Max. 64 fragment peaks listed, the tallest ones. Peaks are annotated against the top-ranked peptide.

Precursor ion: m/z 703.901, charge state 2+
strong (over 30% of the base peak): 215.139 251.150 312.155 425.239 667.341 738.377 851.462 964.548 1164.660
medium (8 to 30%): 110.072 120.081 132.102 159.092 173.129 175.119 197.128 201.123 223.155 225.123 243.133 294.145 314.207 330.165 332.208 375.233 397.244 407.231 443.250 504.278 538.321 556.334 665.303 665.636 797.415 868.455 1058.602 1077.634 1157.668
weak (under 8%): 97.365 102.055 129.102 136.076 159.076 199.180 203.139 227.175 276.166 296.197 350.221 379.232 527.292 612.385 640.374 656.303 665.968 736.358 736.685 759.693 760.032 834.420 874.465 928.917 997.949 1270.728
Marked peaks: 175.119 y1, 276.166 y2, 375.233 y3, 504.278 y4, 667.341 y5, 738.377 y6, 851.462 y7, 964.548 y8, 1077.634 y9, 1164.660 y10, 243.133 b2, 330.165 b3, 443.250 b4, 556.334 b5, 225.123 b2-18, 312.155 b3-18, 425.239 b4-18, 538.321 b5-18, 102.055 a1, 215.139 a2, 173.129 internal-IS-28, 199.180 internal-LL-28, 201.123 internal-IS, 227.175 internal-LL, 296.197 internal-ISL-18, 314.207 internal-ISL, 136.076 Y immonium
ID: EISLLLAYEVTR [99%]
Elemental formula: C64H107N15O20; Theoretical neutral mass: 1405.7817 Da; Bond coverage: 10 of 11; Species: Paracoccus denitrificans; Precursor neutral mass: 1405.787 Da; Residues the ladder does not order: E1-I2

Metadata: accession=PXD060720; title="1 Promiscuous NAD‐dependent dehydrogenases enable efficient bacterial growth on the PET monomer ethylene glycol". Material from Paracoccus denitrificans SD1 was analysed. Conditions of this sample: material: cells. For digestion, trypsin was used. The measurements used Orbitrap Exploris 480 as the mass spectrometer and HCD for fragmentation.